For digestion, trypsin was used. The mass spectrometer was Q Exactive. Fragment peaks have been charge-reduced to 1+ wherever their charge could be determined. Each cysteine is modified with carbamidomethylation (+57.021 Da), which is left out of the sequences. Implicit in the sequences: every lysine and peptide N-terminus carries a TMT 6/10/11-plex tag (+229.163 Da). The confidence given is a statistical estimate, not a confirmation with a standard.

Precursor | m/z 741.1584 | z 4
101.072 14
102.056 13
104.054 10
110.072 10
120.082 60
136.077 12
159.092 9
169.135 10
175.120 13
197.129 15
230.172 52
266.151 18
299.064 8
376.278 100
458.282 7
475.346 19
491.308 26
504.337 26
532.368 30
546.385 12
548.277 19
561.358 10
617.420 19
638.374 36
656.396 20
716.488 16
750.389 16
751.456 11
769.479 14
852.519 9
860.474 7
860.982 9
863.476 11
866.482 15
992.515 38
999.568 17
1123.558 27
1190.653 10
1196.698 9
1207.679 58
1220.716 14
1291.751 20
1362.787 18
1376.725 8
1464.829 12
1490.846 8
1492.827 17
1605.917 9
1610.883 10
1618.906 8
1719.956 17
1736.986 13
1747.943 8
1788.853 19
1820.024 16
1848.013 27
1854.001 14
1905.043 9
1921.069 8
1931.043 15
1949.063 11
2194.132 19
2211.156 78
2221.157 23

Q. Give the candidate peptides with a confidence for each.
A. IDRPGARPDWVINQTFDLFDK
Reliability: 99%

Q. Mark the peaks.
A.
| m/z | ion |
|---|---|
| 376.278 | y1 |
| 491.308 | y2 |
| 638.374 | y3 |
| 751.456 | y4 |
| 866.482 | y5 |
| 458.282 | b2 |
| 1207.679 | b9 |
| 1492.827 | b11 |
| 1605.917 | b12 |
| 1719.956 | b13 |
| 860.474 | b13(2+) |
| 1848.013 | b14 |
| 1949.063 | b15 |
| 2211.156 | b17 |
| 1190.653 | b9-NH3 |
| 1376.725 | b10-NH3 |
| 1931.043 | b15-H2O |
| 1464.829 | a11 |
| 1820.024 | a14 |
| 1921.069 | a15 |
| 101.072 | imm(Q) |
| 120.082 | imm(F) |
| 159.092 | imm(W) |
| 230.172 | tag ion |
| 860.982 | b13(2+) 13C |

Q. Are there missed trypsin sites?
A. There are none.